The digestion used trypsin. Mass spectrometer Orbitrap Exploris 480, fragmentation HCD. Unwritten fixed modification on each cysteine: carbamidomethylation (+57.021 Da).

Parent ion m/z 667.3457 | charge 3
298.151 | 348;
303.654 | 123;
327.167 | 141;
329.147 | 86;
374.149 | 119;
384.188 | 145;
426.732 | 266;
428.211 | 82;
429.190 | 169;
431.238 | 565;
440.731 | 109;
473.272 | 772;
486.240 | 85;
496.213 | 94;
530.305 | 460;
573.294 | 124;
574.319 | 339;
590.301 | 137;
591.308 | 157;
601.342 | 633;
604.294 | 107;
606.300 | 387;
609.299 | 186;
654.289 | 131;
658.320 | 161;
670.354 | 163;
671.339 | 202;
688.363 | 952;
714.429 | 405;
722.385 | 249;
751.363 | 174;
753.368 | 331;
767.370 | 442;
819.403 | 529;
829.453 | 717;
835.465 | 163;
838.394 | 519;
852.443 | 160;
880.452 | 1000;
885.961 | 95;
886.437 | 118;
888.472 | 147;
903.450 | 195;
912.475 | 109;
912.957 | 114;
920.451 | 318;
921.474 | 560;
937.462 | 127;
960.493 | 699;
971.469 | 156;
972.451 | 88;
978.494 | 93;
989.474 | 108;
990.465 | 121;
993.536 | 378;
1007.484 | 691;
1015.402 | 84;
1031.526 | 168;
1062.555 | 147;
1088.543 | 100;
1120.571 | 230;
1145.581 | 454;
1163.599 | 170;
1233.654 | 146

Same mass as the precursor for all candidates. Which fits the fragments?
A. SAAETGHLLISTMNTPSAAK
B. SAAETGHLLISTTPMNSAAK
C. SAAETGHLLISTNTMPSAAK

A, i.e. SAAETGHLLISTMNTPSAAK. Matching b and y ions: 17 for A, 14 for B and 15 for C.

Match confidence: fairly confident, 90%
Ions assigned: 473.272 is y5, 574.319 is y6, 688.363 is y7, 819.403 is y8, 920.451 is y9, 1007.484 is y10, 1120.571 is y11, 1233.654 is y12, 885.961 is y17^2, 921.474 is y18^2, 654.289 is b7, 767.370 is b8, 384.188 is b8^2, 880.452 is b9, 440.731 is b9^2, 993.536 is b10, 591.308 is b12^2, 670.354 is y7-H2O, 671.339 is y7-NH3, 989.474 is y10-H2O, 990.465 is y10-NH3, 912.475 is y18-H2O^2, 912.957 is y18-NH3^2, 1062.555 is b11-H2O, 1163.599 is b12-H2O, 327.167 is int(PSAA)